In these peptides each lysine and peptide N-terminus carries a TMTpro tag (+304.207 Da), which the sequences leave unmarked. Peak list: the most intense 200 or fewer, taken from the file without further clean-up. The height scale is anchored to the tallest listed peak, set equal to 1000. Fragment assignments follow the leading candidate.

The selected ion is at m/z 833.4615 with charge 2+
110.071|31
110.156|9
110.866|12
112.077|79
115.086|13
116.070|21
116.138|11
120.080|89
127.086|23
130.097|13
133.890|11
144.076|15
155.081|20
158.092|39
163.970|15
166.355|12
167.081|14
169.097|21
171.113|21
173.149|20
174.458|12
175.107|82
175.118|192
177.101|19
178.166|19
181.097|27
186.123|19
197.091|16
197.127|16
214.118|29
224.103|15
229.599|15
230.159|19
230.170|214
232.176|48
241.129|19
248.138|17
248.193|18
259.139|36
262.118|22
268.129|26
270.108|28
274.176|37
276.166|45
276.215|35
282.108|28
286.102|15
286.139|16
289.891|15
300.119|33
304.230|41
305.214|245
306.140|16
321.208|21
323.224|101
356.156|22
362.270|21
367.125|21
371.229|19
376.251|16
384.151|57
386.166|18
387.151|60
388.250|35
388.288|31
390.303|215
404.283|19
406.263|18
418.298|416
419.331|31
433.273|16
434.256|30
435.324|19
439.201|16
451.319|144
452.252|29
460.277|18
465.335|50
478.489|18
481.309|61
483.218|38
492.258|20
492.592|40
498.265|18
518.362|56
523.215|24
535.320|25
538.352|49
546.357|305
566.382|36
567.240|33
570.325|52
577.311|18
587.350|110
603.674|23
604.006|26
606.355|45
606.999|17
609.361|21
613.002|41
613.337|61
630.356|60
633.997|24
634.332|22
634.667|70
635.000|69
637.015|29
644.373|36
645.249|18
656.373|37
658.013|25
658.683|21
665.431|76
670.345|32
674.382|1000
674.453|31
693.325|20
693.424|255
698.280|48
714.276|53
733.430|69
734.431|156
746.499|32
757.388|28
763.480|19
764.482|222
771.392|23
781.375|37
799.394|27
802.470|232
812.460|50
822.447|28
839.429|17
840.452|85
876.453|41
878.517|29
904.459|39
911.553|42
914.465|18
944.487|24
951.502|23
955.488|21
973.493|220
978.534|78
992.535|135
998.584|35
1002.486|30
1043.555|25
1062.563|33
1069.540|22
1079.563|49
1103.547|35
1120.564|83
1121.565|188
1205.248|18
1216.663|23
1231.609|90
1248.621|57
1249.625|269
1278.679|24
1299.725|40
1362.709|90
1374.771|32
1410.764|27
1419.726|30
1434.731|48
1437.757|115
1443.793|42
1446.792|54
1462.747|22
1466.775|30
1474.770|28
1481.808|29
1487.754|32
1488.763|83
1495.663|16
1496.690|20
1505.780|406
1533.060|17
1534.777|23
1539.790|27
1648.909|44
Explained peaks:
175.118 → y_1
276.166 → y_2
587.350 → y_5
674.382 → y_6
973.493 → y_9
1120.564 → y_10
1248.621 → y_11
418.298 → b_1
546.357 → b_2
693.424 → b_3
992.535 → b_6
1079.563 → b_7
158.092 → y_1-NH3
259.139 → y_2-NH3
570.325 → y_5-NH3
656.373 → y_6-H2O
771.392 → y_7-H2O
955.488 → y_9-H2O
1474.770 → b_11-NH3
390.303 → a_1
518.362 → a_2
665.431 → a_3
268.129 → internal SPT-H2O
282.108 → internal PSD-H2O
286.139 → internal SPT
300.119 → internal PSD
387.151 → internal PSDS
120.080 → immonium F
305.214 → cleaved tag
Candidates, best first:
* LQFPSDSPTLTR, 99%
Chemical formula: C68[13C]7H121N17[15N]2O23
Calculated monoisotopic mass: 1664.9058 Da
Share of listed intensity explained: 38%
Protein match: Tubulin-specific chaperone E (Tbce, Q8CIV8)
Position in protein: 191-202
Precursor neutral mass: 1664.908 Da
Stretches of unproven order: P4-D6, P8-L10

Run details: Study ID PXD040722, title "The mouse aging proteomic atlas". The sample material stems from Mus musculus. Protease for the digest: trypsin. MS instrument: Orbitrap Fusion Lumos.